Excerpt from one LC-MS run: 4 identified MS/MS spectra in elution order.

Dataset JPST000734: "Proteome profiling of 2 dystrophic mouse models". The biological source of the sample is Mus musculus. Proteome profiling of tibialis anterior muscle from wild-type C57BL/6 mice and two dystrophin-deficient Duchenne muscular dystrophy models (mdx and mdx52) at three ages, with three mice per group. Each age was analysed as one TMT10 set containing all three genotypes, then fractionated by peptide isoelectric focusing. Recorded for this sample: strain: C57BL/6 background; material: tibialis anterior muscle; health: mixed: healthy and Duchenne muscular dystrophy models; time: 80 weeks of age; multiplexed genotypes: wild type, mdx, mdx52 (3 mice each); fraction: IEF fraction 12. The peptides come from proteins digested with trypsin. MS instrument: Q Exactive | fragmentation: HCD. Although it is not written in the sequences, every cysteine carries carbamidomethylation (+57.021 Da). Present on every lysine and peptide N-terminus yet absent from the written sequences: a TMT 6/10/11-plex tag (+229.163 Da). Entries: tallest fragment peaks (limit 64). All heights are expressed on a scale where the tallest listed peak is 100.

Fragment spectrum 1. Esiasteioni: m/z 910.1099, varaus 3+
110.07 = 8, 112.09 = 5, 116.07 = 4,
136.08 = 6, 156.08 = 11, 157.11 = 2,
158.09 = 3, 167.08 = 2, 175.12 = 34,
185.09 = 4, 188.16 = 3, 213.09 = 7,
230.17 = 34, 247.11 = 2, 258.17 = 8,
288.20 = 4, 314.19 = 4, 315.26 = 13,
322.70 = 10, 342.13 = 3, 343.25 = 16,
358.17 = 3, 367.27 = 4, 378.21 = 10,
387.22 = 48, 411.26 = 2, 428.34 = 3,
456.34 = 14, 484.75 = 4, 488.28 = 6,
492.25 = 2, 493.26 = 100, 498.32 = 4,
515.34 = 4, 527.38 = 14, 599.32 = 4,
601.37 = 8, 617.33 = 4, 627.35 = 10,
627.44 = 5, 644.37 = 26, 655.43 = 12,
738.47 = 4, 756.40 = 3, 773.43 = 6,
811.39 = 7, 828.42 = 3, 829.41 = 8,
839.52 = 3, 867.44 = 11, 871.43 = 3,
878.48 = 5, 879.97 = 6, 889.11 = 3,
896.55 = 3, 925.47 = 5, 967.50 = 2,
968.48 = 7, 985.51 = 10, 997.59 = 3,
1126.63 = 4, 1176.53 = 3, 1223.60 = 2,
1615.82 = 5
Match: ILAQM[+15.9949]TGTEYM[+15.9949]QDPDEEALRR
Match confidence: 0.90
Alternative assignments: none
Formula: C111[13C]4H187N30[15N]O41S2
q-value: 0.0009
Species: Mus musculus
Precursor neutral mass: 2727.308 Da
Residues the ladder does not order: M5-D13, P14-D15, A18-R20
Peak identities:
- immonium R-NH3, 112.09
- immonium Y, 136.08
- y1-H2O, 157.11
- y1-NH3, 158.09
- y1, 175.12
- int DP-CO, 185.09
- int DP, 213.09
- intact tag, 230.17
- y4++, 258.17
- y2-NH3, 314.19
- a1, 315.26
- y5++, 322.70
- int PDE, 342.13
- b1, 343.25
- y6-H2O++, 378.21
- y6++, 387.22
- a2, 428.34
- b2, 456.34
- y8-NH3++, 484.75
- y8++, 493.26
- y4-NH3, 498.32
- y4, 515.34
- b3, 527.38
- a4, 627.44
- b4, 655.43
- b5-CH4SO, 738.47
- y6-NH3, 756.40
- y6, 773.43
- b6-CH4SO, 839.52
- y7-NH3, 871.43
- b7-CH4SO, 896.55
- y8-H2O, 967.50
- y8-NH3, 968.48
- y8, 985.51
- b8-CH4SO, 997.59
- b9-CH4SO, 1126.63

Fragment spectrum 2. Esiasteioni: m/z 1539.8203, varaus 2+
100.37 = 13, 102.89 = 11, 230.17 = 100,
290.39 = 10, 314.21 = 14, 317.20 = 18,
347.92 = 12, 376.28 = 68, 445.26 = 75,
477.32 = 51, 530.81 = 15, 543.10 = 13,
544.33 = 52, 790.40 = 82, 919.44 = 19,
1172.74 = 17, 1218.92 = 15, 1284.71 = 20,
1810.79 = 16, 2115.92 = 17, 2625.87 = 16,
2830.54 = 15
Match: SQVMDEATALQLQEGLTSIEEVTK
Match confidence: 0.90
Alternative assignments: none
Formula: C126[13C]8H226N30[15N]2O47S
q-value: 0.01
Species: Mus musculus
Precursor neutral mass: 3077.626 Da
Residues the ladder does not order: M4-D5, A7-V22
Peak identities:
- intact tag, 230.17
- b1, 317.20
- y1, 376.28
- b2, 445.26
- y2, 477.32
- b3, 544.33
- b5, 790.40
- b6, 919.44

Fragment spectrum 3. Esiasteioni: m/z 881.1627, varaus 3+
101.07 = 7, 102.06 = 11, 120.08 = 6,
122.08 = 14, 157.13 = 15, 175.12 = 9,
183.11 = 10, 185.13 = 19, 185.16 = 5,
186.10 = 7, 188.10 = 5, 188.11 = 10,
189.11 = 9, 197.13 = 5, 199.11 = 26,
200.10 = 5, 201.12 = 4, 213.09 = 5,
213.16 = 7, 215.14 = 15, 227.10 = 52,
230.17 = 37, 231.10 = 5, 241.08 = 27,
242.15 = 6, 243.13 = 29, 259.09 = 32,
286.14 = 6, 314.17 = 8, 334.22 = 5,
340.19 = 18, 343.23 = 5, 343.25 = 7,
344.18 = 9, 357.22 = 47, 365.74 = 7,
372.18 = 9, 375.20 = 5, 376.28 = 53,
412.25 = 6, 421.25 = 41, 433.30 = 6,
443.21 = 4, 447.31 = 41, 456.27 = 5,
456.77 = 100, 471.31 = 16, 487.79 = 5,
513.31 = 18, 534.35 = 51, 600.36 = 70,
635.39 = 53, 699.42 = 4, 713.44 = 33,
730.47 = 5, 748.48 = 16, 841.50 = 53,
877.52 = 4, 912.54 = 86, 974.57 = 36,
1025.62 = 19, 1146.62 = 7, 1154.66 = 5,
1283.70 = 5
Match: LQELQALEEVLGDPELTSAK
Match confidence: 0.99
Alternative assignments: none
Formula: C111[13C]8H199N25[15N]2O39
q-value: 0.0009
Species: Mus musculus
Precursor neutral mass: 2640.466 Da
Residues the ladder does not order: V10-L11, G12-D13
Peak identities:
- immonium Q, 101.07
- immonium E, 102.06
- int AL-CO, 157.13
- int AL, 185.13
- int VL-CO, 185.16
- int LT-H2O, 197.13
- int PE-CO, 199.11
- int QA, 200.10
- int DP, 213.09
- int VL, 213.16
- int LT, 215.14
- int PE, 227.10
- intact tag, 230.17
- int EE-CO, 231.10
- int EE-H2O, 241.08
- int LQ, 242.15
- int EL, 243.13
- int EE, 259.09
- int LGD, 286.14
- int ALE, 314.17
- int PEL, 340.19
- b1, 343.25
- int ELT, 344.18
- y5-H2O++, 365.74
- int LEE, 372.18
- y1, 376.28
- int ALEE, 443.21
- y2, 447.31
- b2, 471.31
- y7++, 487.79
- y3, 534.35
- b3, 600.36
- y4, 635.39
- b4, 713.44
- y5-H2O, 730.47
- y5, 748.48
- b5, 841.50
- y6, 877.52
- b6, 912.54
- y7, 974.57
- b7, 1025.62
- y9, 1146.62
- b8, 1154.66
- b9, 1283.70

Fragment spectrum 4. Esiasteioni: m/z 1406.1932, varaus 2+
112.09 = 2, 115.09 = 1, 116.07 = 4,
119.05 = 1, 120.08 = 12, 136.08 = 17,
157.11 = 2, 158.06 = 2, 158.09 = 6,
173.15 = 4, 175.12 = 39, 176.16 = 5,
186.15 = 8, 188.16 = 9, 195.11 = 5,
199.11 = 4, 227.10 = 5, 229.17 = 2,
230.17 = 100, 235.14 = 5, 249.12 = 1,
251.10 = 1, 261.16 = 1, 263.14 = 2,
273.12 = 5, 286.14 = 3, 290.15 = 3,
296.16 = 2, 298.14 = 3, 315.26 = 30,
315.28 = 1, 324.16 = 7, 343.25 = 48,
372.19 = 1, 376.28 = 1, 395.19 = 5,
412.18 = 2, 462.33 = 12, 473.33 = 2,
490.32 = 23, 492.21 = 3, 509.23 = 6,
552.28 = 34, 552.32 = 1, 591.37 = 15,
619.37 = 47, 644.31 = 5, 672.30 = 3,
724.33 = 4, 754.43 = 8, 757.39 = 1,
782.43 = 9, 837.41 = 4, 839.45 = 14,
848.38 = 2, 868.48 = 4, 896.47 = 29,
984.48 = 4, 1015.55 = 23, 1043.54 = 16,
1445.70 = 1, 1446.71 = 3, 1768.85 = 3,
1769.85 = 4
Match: LFEYGGFPPEANYLFLGDYVDR
Match confidence: 0.99
Alternative assignments: none
Formula: C132[13C]4H188N27[15N]O37
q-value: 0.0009
Species: Mus musculus
Precursor neutral mass: 2810.372 Da
Residues the ladder does not order: P8-E10, A11-L14, G17-D18, Y19-V20
Peak identities:
- immonium R-NH3, 112.09
- immonium F, 120.08
- immonium Y, 136.08
- y1-H2O, 157.11
- y1-NH3, 158.09
- y1, 175.12
- int PP, 195.11
- int PE-CO, 199.11
- int PE, 227.10
- intact tag, 230.17
- int YV-CO, 235.14
- int LF, 261.16
- int YV, 263.14
- y2-NH3, 273.12
- int LGD, 286.14
- y2, 290.15
- int PEA, 298.14
- a1, 315.26
- int PPE, 324.16
- b1, 343.25
- y3-NH3, 372.19
- int PPEA, 395.19
- int PEAN, 412.18
- a2, 462.33
- b2, 490.32
- int PPEAN, 509.23
- y4, 552.28
- a3, 591.37
- b3, 619.37
- int PPEANY, 672.30
- y6, 724.33
- a4, 754.43
- b4, 782.43
- y7, 837.41
- b5, 839.45
- a6, 868.48
- b6, 896.47
- y8, 984.48
- a7, 1015.55
- b7, 1043.54
- y12, 1445.70
- y15, 1768.85
- y15 M+1, 1769.85